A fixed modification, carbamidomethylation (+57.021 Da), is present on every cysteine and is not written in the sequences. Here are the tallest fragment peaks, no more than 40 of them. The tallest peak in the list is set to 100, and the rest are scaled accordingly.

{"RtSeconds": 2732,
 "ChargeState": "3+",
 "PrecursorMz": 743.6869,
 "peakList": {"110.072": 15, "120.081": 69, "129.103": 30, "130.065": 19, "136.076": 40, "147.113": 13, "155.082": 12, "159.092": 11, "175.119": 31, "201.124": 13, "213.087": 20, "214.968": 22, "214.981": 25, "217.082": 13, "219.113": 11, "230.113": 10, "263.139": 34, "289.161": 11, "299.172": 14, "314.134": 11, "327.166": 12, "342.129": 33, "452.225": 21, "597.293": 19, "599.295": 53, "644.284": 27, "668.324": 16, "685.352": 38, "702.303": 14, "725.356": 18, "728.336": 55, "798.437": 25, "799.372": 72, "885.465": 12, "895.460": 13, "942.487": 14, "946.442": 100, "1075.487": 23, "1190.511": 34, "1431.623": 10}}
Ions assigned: 175.119 is y1; 289.161 is y2; 452.225 is y3; 599.295 is y4; 728.336 is y5; 799.372 is y6; 946.442 is y7; 1075.487 is y8; 1190.511 is y9; 644.284 is y10 2+; 1431.623 is y12; 685.352 is b6; 798.437 is b7; 885.465 is b8; 942.487 is b9; 597.293 is b5-NH3; 668.324 is b6-NH3; 155.082 is int GP; 201.124 is int IS; 213.087 is int PN[Deamidated]; 219.113 is int FA; 299.172 is int LNA; 342.129 is int PN[Deamidated]E; 120.081 is imm(F); 136.076 is imm(Y)
Possible identities:
1. KEELNAISGPN[Deamidated]EFAEFYNR	high, 99%
Modifications: deamidation on N11
Molecular formula: C99H145N25O34
Mass error: +0.1 ppm
Matched intensity: 75%
Backbone bonds with an ion: 13 of 18
Protein's organism: Homo sapiens
Observed mass: 2228.039 Da
Order taken from the database: K1-A6

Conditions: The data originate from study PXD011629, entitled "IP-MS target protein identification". Sample conditions: material: SDS-PAGE gel band of immunoprecipitate; treatment: immunoprecipitation with monoclonal antibody; extract: antibody pull-down, in-gel digest. The protease here was trypsin. For these spectra the fragmentation method was HCD.